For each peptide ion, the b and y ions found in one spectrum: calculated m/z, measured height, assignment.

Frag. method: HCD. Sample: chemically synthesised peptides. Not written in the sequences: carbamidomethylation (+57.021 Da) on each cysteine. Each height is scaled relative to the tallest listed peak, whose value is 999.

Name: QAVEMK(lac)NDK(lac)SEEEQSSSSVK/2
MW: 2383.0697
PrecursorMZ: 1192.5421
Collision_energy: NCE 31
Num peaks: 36
147.113 202 y1
200.103 545 b2
246.181 144 y2
299.171 802 b3
333.213 285 y3
420.245 313 y4
428.214 556 b4
507.277 340 y5
559.254 334 b5
594.309 723 y6
638.298 10 b10^2
698.826 39 y12^2
722.368 407 y7
756.339 13 y13^2
759.371 354 b6
851.411 451 y8
873.413 104 b7
895.891 5 b14^2
913.419 86 y15^2
978.939 39 y16^2
980.453 413 y9
988.440 101 b8
1026.439 7 b17^2
1043.460 112 y17^2
1092.994 66 y18^2
1109.496 403 y10
1188.557 140 b9
1196.528 999 y11
1396.644 321 y12
1404.631 7 b11
1511.671 485 y13
1625.714 844 y14
1790.775 4 b14
1825.830 336 y15
1877.807 23 b15
1956.870 180 y16

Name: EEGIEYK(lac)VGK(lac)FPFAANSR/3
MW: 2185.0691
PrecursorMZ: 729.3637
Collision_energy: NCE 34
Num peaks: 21
175.119 171 y1
259.092 45 b2
316.114 44 b3
333.172 20 y6^2
376.194 27 y3
381.698 164 y7^2
429.198 44 b4
447.231 110 y4
455.233 20 y8^2
518.268 212 y5
665.337 222 y6
721.304 19 b6
761.377 31 b12^2
762.389 999 y7
909.458 268 y8
921.420 43 b7
1020.488 31 b8
1109.574 27 y9
1166.595 108 y10
1265.664 51 y11
1277.626 22 b10

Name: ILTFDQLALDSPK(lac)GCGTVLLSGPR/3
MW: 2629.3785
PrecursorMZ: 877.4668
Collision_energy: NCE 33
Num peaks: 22
175.119 71 y1
227.175 279 b2
272.172 94 y2
328.223 122 b3
329.193 418 y3
371.235 10 y7^2
416.225 646 y4
475.292 17 b4
529.309 563 y5
590.318 74 b5
642.393 743 y6
718.377 260 b6
741.462 498 y7
831.461 186 b7
842.509 291 y8
899.531 999 y9
902.498 285 b8
1015.582 86 b9
1116.583 574 y11
1130.609 115 b10
1217.641 70 b11
1314.694 15 b12

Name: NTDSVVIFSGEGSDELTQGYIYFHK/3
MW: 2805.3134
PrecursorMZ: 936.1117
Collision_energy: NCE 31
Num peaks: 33
147.113 414 y1
216.098 999 b2
284.172 400 y2
331.125 433 b3
418.157 231 b4
431.240 242 y3
517.225 328 b5
578.793 63 y9^2
594.303 715 y4
616.294 430 b6
699.856 55 y11^2
707.388 229 y5
729.378 8 b7
829.396 38 y14^2
870.451 222 y6
876.446 173 b8
893.918 34 y15^2
922.429 44 y16^2
927.472 486 y7
965.945 19 y17^2
1039.479 223 y18^2
1055.531 343 y8
1096.021 115 y19^2
1145.555 321 y20^2
1156.579 594 y9
1269.663 13 y10
1398.705 53 y11
1513.732 74 y12
1537.665 45 b15
1600.764 15 y13
1650.749 36 b16
1657.786 157 y14
1930.882 42 y17